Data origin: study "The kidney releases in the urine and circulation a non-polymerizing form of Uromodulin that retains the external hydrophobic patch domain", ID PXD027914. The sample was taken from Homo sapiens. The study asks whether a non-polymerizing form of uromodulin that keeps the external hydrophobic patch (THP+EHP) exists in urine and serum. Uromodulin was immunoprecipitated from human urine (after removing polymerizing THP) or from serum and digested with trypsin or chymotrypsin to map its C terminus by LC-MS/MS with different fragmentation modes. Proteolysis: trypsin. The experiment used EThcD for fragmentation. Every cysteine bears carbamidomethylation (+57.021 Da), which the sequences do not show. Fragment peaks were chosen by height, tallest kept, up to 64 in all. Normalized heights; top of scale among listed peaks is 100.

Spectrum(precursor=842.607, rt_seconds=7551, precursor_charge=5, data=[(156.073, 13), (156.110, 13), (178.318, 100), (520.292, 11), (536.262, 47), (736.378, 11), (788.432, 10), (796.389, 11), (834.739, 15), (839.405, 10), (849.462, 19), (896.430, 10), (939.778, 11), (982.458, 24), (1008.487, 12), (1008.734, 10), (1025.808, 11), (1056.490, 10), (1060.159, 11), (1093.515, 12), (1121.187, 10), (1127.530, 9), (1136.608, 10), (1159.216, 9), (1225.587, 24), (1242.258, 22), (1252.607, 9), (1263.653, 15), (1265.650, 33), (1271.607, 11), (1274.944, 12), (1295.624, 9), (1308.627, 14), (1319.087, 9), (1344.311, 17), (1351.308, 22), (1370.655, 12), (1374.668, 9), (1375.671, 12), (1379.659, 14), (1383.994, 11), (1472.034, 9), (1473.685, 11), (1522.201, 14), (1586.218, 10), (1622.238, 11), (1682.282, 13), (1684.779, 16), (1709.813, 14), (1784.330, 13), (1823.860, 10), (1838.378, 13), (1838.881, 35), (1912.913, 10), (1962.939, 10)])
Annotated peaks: {"520.292": "z9²⁺", "796.389": "z21³⁺", "896.430": "z23³⁺", "982.458": "z25³⁺", "1121.187": "z29³⁺", "1225.587": "z32³⁺", "536.262": "c4", "736.378": "c6", "849.462": "c7", "1136.608": "c10", "1265.650": "c11", "1709.813": "c14", "1823.860": "c15", "1586.218": "c27²⁺", "1351.308": "c35³⁺"}
ID: YFAHSILTVSEEEWNTGETYTCVVAHEALPNRVTER [90%]
Elemental formula: C185H278N50O61S
Calculated mass: 4207.9909 Da
Explained intensity: 31%
Bond coverage: 10 of 35
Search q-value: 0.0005
Taxon: Homo sapiens
Residues whose order the peaks leave open: Y1-H4, S5-I6, T8-S10, T16-E27, A28-E35